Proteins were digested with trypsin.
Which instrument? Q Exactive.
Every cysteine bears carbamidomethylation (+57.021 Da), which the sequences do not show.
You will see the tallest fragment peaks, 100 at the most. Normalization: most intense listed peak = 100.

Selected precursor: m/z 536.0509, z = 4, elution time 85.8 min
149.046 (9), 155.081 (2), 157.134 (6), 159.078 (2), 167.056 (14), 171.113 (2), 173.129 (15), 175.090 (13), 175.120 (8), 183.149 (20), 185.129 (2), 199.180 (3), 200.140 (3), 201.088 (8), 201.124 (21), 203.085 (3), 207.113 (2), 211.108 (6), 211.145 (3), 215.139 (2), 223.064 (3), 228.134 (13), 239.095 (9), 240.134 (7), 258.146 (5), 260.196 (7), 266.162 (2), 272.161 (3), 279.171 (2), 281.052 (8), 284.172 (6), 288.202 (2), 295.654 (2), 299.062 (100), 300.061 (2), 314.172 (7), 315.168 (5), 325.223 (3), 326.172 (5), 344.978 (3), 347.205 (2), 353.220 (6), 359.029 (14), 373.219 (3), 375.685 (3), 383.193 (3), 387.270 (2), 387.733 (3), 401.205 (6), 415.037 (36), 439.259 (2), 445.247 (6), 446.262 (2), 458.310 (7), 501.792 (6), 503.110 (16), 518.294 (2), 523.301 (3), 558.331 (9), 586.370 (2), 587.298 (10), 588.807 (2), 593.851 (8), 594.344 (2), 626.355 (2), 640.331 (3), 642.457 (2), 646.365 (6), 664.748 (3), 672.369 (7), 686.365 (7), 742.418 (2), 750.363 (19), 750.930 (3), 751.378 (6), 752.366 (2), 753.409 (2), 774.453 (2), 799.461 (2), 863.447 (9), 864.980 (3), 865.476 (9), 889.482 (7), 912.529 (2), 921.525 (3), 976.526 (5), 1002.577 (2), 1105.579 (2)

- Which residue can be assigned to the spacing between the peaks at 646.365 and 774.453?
  gap=128.088; residue=lysine (K); residue mass=128.095

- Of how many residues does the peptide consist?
  20 residues in total.

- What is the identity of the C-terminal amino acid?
  It is arginine (R).

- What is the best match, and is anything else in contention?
  * AMPIDLSNLALLDKNGKATR	0.99

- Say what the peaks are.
  a2: 175.09
y1: 175.12
b2: 203.09
y6-NH3(2+): 315.17
y3: 347.21
y7(2+): 387.73
y8(2+): 445.25
y9(2+): 501.79
y19(4+): 518.29
y10(2+): 558.33
y11(2+): 593.85
y6: 646.37
y14-NH3(2+): 742.42
y14(2+): 750.93
y7: 774.45
y16(2+): 864.98
y8: 889.48
y17-H2O(2+): 912.53
y17(2+): 921.53
y9: 1002.58
Probably mixed in: VQSIAELLYGM[Oxidation]VHK (3+, m/z 535.29): b2 228.13, y2 284.17, y5 587.30, y6 750.36, y7 863.45, y8 976.53, y9 1105.58